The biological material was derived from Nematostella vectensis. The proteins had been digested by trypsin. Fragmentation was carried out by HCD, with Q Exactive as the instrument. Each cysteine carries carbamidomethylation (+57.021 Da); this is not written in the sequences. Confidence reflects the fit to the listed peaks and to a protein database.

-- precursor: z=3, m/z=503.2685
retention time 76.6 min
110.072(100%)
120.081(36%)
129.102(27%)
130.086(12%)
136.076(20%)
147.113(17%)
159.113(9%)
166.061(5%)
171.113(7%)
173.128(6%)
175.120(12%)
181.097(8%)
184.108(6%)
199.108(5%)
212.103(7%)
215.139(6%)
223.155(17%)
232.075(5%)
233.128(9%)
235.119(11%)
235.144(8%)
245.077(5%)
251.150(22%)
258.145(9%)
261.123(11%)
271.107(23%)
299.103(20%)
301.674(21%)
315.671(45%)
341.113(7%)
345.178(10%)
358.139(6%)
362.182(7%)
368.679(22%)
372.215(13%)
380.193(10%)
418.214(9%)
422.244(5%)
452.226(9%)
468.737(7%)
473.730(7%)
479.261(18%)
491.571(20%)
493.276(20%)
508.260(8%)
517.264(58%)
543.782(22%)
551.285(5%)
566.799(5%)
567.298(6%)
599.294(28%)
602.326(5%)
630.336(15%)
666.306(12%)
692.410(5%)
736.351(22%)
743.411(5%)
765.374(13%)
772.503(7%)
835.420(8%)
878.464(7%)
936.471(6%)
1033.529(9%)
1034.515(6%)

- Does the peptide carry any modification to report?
  No, none to report.

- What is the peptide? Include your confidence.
  HLELHLVDEFQK (prob. 99%)

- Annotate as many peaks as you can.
  110.072: immonium H, 315.671: b5 2+, 120.081: immonium F, 129.102: y1-H2O, 251.150: b2, 543.782: b9 2+, 493.276: b4, 479.261: b8 2+, 223.155: a2, 147.113: y1, 630.336: b5, 765.374: y6, 372.215: b6 2+, 130.086: y1-NH3, 666.306: y5, 380.193: b3, 258.145: y2-NH3, 508.260: y8 2+, 362.182: b3-H2O, 878.464: y7, 551.285: y4, 245.077: int. DE, 422.244: y3, 743.411: b6
Likely also present: NPYVPTVHFNYR (3+), giving 175.120: y1, 212.103: b2, 452.226: y3, 599.294: y4, 736.351: y5, 835.420: y6, 936.471: y7